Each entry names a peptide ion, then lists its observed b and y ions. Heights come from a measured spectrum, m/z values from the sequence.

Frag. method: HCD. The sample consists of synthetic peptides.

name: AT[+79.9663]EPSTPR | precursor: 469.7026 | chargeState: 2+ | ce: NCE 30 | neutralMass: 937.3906
#MZ	Height	ion
175.119	20	y1
253.058	20	b2
272.172	60	y2
279.156	460	y5(2+)
373.219	30	y3
460.251	110	y4
557.304	1000	y5
686.347	80	y6
//

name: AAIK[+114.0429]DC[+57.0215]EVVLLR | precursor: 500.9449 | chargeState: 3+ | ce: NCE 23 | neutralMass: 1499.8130
#MZ	Height	ion
143.081	160	b2
175.119	100	y1
250.681	80	y4(2+)
256.166	100	b3
288.203	130	y2
300.216	80	y5(2+)
387.184	40	b6(2+)
401.287	490	y3
444.752	60	y7(2+)
451.705	160	b7(2+)
498.303	90	b4
500.355	1000	y4
502.266	80	y8(2+)
550.774	40	b9(2+)
599.424	370	y5
613.330	30	b5
623.335	540	y9(2+)
679.877	750	y10(2+)
715.395	110	y11(2+)
728.466	80	y6
773.361	50	b6
888.497	40	y7
902.404	300	b7
1001.472	120	b8
1003.524	40	y8
//

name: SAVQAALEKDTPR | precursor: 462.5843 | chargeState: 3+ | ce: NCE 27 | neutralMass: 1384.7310
#MZ	Height	ion
159.076	370	b2
175.119	20	y1
258.145	70	b3
272.172	40	y2
308.674	20	y5(2+)
373.219	140	y3
386.203	10	b4
429.738	60	y7(2+)
457.241	20	b5
465.256	170	y8(2+)
488.246	100	y4
500.775	620	y9(2+)
564.804	770	y10(2+)
606.317	10	b12(2+)
614.338	1000	y11(2+)
616.341	120	y5
649.857	110	y12(2+)
745.384	130	y6
858.468	100	y7
929.505	100	y8
1000.542	150	y9
//